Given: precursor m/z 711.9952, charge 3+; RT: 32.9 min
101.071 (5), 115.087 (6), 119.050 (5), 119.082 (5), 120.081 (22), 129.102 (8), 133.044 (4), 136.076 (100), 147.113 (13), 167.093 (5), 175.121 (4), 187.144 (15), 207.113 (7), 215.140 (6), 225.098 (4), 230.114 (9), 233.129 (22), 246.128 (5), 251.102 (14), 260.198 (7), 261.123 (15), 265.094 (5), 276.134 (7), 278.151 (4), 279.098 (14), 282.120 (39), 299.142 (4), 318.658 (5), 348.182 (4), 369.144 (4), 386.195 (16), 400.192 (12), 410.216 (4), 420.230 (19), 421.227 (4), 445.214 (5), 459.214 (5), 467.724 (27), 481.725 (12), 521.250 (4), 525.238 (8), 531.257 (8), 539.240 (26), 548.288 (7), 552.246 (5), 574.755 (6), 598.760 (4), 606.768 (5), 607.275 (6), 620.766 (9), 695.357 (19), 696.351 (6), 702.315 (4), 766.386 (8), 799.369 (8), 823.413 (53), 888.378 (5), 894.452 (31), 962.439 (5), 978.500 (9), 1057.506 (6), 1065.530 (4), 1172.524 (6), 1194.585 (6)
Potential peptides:
1. SH[Carbamidomethyl]KEPYYDYAGAFQC[Carbamidomethyl]LK, 55%
2. [Carbamidomethyl]-SHKEPYYDYAGAFQC[Carbamidomethyl]LK, 15%
Positional isomers that this scan does not fully resolve.
Peak assignments (first sequence): 101.071 (Imm-Q), 120.081 (Imm-F), 129.102 (y1-H2O), 133.044 (Imm-C(cam)), 136.076 (Imm-Y), 147.113 (y1), 251.102 (internal YD-CO), 260.198 (y2), 261.123 (b4-H2O²⁺), 276.134 (internal FQ), 279.098 (internal YD), 282.120 (b2), 318.658 (b5²⁺), 348.182 (y5²⁺), 400.192 (b6²⁺), 410.216 (b3), 420.230 (y3), 481.725 (b7²⁺), 521.250 (b4-H2O), 531.257 (y4-NH3), 539.240 (b8²⁺), 548.288 (y4), 620.766 (b9²⁺), 695.357 (y5), 766.386 (y6), 799.369 (b6), 823.413 (y7), 894.452 (y8), 962.439 (b7), 1057.506 (y9), 1172.524 (y10)

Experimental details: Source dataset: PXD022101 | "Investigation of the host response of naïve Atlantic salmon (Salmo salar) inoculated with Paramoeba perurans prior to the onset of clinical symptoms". The sample originates from Salmo salar. Sample details: material: blood serum. Enzymatic digestion was performed using trypsin. MS instrument: Q Exactive | fragmentation: HCD.